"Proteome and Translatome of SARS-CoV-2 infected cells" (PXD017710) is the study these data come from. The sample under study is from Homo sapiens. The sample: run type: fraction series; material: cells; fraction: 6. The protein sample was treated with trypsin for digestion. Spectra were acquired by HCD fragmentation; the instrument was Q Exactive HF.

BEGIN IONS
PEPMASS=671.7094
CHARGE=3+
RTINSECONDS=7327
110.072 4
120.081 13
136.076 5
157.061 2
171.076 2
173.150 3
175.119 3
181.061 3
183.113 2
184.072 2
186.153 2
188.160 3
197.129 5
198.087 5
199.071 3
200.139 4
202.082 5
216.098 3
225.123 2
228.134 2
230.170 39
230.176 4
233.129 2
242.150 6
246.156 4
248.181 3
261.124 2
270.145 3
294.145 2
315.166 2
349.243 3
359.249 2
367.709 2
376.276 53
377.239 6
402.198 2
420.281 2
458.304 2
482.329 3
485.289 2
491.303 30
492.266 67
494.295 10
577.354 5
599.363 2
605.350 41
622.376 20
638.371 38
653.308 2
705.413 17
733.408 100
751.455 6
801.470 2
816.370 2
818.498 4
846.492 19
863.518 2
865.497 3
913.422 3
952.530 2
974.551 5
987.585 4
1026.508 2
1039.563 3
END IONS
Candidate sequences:
- [TMT6plex]-FDLQIQSSNLFDK[TMT6plex]	0.99
Monoisotopic mass: 2012.0984 Da | Precursor error: +3.9 ppm | Cleavages seen: 12 of 12 | Species: Homo sapiens | Precursor neutral mass: 2012.106 Da
Fragment matches: immonium F at 120.081 | int. SN-H2O at 184.072 | int. QS-H2O at 198.087 | int. NL-CO at 200.139 | int. SN at 202.082 | int. QS at 216.098 | int. NL at 228.134 | intact tag at 230.170 | int. LQ at 242.150 | y2++ at 246.156 | int. SNL at 315.166 | a1+ at 349.243 | y1-NH3+ at 359.249 | y1+ at 376.276 | b1+ at 377.239 | int. SSNL at 402.198 | y2+ at 491.303 | b2+ at 492.266 | a3+ at 577.354 | b3+ at 605.350 | y3+ at 638.371 | a4+ at 705.413 | b4+ at 733.408 | y4+ at 751.455 | a5+ at 818.498 | b5+ at 846.492 | y5+ at 865.497 | y6+ at 952.530 | b6+ at 974.551 | y7+ at 1039.563